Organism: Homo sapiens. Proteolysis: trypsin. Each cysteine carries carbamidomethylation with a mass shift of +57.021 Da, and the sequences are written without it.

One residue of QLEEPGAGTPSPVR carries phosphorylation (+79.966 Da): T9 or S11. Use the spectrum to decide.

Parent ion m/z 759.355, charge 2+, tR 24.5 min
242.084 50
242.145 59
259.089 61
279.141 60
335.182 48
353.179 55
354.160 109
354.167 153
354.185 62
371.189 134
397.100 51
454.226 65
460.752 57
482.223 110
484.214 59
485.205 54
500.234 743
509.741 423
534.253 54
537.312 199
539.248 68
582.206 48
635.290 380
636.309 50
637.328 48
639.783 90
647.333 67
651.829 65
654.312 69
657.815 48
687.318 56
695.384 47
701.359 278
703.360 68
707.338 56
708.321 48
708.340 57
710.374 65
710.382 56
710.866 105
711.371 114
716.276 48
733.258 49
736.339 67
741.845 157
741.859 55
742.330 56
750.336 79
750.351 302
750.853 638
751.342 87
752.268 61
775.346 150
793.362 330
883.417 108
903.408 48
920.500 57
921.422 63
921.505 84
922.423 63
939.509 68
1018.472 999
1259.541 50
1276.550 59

Assigned site S11: QLEEPGAGTPS(ph)PVR. Looking at y5 at 635.290 and b9 at 883.417, the match is with S11, not with T9.

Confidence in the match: high
Fragment matches: 242.15 -> b2 | 353.18 -> b3-H2O | 354.17 -> b3-NH3 | 371.19 -> b3 | 460.75 -> y10-H3PO4++ | 482.22 -> b4-H2O | 500.23 -> b4 | 509.74 -> y10++ | 537.31 -> y5-H3PO4 | 635.29 -> y5 | 654.31 -> b6 | 695.38 -> y7-H3PO4 | 707.34 -> b7-H2O | 708.32 -> b7-NH3 | 710.37 -> p-H3PO4++ | 736.34 -> y6 | 750.35 -> p-H2O++ | 775.35 -> y7-H2O | 793.36 -> y7 | 883.42 -> b9 | 903.41 -> y9-H2O | 920.50 -> y10-H3PO4 | 921.42 -> y9 | 922.42 -> y9 13C | 1018.47 -> y10 | 1259.54 -> y12-NH3 | 1276.55 -> y12